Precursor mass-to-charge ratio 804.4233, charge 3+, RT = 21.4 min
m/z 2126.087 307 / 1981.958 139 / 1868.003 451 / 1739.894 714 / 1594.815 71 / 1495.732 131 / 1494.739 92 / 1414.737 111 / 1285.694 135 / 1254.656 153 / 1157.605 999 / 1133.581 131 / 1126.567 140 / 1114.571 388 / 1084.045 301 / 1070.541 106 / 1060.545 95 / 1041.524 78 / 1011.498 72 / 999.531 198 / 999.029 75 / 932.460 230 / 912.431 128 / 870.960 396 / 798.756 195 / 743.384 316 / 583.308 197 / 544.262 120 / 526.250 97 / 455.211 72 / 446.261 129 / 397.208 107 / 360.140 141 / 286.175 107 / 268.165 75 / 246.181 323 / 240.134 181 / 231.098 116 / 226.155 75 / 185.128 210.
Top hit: ALTEEKPVEEKPKEEVEAEVK
Estimated probability: 0.99
PTMs: none
Chemical formula: C105H175N25O39
Theoretical neutral mass: 2410.2479 Da
Matched intensity: 66%
Cleavages seen: 12 of 20
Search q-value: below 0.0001
Protein: Altered inheritance of mitochondria protein 21 (SMACR_03393, A0A8S8ZTY2)
Taxon: Sordaria macrospora
Measured neutral mass: 2410.248 Da
Order taken from the database: A1-L2, P7-E9, E14-E17, A18-E19, V20-K21
Interpreted peaks:
* 185.128 = b2
* 226.155 = internal KP
* 231.098 = internal TE
* 246.181 = y2
* 268.165 = b3-H2O
* 286.175 = b3
* 360.140 = internal TEE
* 397.208 = b4-H2O
* 446.261 = y4
* 455.211 = internal PVEE
* 526.250 = b5-H2O
* 544.262 = b5
* 583.308 = internal PVEEK
* 798.756 = prec-NH3+++
* 932.460 = y8
* 999.029 = y17++
* 1060.545 = y9
* 1126.567 = b10
* 1157.605 = y10
* 1254.656 = b11
* 1285.694 = y11
* 1414.737 = y12
* 1739.894 = y15
* 1868.003 = y16
* 2126.087 = y18

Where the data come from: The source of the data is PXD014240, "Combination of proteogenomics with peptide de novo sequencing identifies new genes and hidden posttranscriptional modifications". Taxon: Sordaria macrospora. The sample: strain: R19027 (wild type); genotype: wild type; genome: PRJNA391581; material: mycelium; time: 7 days; medium: BMM liquid medium; method: trypsin digestion, pH 8. The protease used was trypsin.